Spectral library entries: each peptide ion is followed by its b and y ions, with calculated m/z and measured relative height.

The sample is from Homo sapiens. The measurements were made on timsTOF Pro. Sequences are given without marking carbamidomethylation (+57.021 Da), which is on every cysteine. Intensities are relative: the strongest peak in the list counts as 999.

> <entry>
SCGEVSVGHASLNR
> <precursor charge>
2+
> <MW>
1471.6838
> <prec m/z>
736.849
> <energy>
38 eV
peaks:
<248.070, 999> "b2"
<489.278, 803> "y4"
<697.374, 586> "y6"
<560.315, 489> "y5"
<434.134, 478> "b4"
<940.496, 413> "y9"
<853.464, 402> "y8"

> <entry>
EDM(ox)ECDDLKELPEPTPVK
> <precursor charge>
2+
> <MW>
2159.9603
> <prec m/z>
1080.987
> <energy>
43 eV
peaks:
<541.334, 999> "y5"
<343.234, 870> "y3"
<767.430, 851> "y7"
<1009.556, 851> "y9"
<880.514, 796> "y8"
<1152.418, 555> "b9"

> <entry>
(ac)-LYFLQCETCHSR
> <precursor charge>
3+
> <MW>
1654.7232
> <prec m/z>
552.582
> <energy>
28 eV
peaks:
<595.756, 999> "y9^2"
<707.376, 880> "b5"
<660.288, 828> "y5"
<262.151, 815> "y2"
<475.184, 815> "y7^2"
<559.241, 697> "y4"
<319.165, 657> "b2"
<579.318, 657> "b4"
<399.210, 539> "y3"
<466.234, 486> "b3"
<539.214, 473> "y8^2"
<1077.420, 473> "y8"
<669.290, 434> "y10^2"
<750.822, 329> "y11^2"
<1190.504, 302> "y9"
<949.361, 158> "y7"
<867.407, 145> "b6"
<789.331, 131> "y6"

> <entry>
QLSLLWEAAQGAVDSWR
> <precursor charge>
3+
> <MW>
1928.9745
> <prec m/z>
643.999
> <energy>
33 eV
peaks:
<662.326, 999> "y5"
<790.384, 759> "y7"
<555.350, 632> "b5"
<563.257, 632> "y4"
<918.443, 519> "y8"
<442.266, 506> "b4"
<448.230, 329> "y3"
<733.363, 316> "y6"
<1060.517, 202> "y10"
<870.472, 164> "b7"

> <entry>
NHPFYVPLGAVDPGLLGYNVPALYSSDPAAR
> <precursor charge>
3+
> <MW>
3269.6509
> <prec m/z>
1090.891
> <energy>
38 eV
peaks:
<414.246, 999> "y4"
<574.291, 987> "y11^2"
<1062.549, 831> "b20^2"
<758.362, 795> "b6"
<1147.574, 759> "y11"
<1257.155, 722> "y25^2"
<1146.594, 638> "b22^2"
<1371.700, 578> "b26^2"
<513.264, 566> "b9^2"
<981.010, 566> "y19^2"
<866.400, 493> "y8"
<979.484, 493> "y9"
<955.994, 481> "b18^2"
<1429.213, 470> "b27^2"
<845.951, 457> "b16^2"
<1203.136, 421> "b23^2"
<1025.520, 397> "b9"
<1152.087, 301> "y23^2"
<529.273, 289> "y5"
<789.409, 277> "b15^2"
<968.499, 265> "b8"
<1310.653, 253> "b12"
<847.431, 144> "y16^2"
<703.337, 132> "y7"
<1096.557, 120> "b10"
<1284.668, 120> "b24^2"

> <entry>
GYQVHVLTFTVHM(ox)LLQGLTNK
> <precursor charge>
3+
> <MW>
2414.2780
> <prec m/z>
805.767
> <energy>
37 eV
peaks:
<684.346, 999> "b6"
<362.203, 892> "y3"
<585.278, 795> "b5"
<349.151, 727> "b3"
<585.819, 708> "y10^2"
<573.801, 679> "b10^2"
<916.011, 650> "y16^2"
<759.411, 640> "y13^2"
<866.477, 621> "y15^2"
<1027.548, 592> "b18^2"
<1078.072, 543> "b19^2"
<635.353, 524> "y11^2"
<261.156, 504> "y2"
<1170.630, 456> "y10"
<660.367, 437> "y6"
<971.006, 437> "b17^2"
<1033.571, 437> "y9"
<532.309, 378> "y5"
<1098.104, 242> "y19^2"
<765.382, 213> "b13^2"

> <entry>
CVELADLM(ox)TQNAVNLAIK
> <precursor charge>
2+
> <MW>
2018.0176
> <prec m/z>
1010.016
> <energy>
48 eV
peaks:
<502.233, 999> "b4"
<389.149, 784> "b3"
<260.197, 727> "y2"
<1071.616, 612> "y10"
<573.270, 555> "b5"
<657.429, 413> "y6"
<728.466, 350> "y7"
<558.361, 345> "y5"
<1446.762, 340> "y13"
<260.106, 298> "b2"
<688.297, 288> "b6"
<444.318, 282> "y4"
<1177.523, 277> "b10"
<331.234, 261> "y3"
<842.509, 194> "y8"
<970.568, 188> "y9"
<1331.735, 167> "y12"
<801.381, 141> "b7"
<1218.651, 131> "y11"
<1517.799, 131> "y14"
<1049.464, 110> "b9"
<948.417, 52> "b8"
<1630.883, 52> "y15"